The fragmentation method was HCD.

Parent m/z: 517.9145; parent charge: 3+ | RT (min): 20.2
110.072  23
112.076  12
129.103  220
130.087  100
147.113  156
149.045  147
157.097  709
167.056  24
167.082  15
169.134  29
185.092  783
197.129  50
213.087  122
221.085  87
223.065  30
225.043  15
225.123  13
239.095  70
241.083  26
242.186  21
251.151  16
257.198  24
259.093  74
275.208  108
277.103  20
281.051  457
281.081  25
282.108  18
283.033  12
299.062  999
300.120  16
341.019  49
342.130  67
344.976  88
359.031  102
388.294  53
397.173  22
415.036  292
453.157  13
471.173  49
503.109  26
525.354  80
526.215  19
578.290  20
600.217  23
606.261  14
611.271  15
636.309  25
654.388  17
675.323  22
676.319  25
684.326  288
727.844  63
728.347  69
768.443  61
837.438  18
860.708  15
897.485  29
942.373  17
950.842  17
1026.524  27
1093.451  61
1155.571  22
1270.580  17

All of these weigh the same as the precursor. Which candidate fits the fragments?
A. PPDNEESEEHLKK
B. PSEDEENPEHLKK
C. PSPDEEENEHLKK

Choice C (PSPDEEENEHLKK). Matched b and y ions by option: 6 for A, 8 for B and 16 for C.

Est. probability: 0.99
Fragment assignments: 185.092 b_2, 157.097 a_2, 684.326 y_11^2, 129.103 y_1-H2O, 147.113 y_1, 213.087 int(PD), 275.208 y_2, 130.087 y_1-NH3, 525.354 y_4, 259.093 int(EE), 728.347 y_12^2 isotope, 342.130 int(PDE), 727.844 y_12^2, 768.443 y_6, 388.294 y_3, 471.173 int(PDEE), 897.485 y_7, 1026.524 y_8, 241.083 int(EE-H2O), 257.198 y_2-H2O, 600.217 int(PDEEE), 110.072 imm H, 675.323 y_11-H2O^2, 1155.571 y_9, 397.173 b_4, 242.186 int(LK), 578.290 y_9^2, 526.215 b_5, 282.108 int(SPD-H2O), 654.388 y_5, 1270.580 y_10, 251.151 int(HL), 300.120 int(SPD), 167.082 b_2-H2O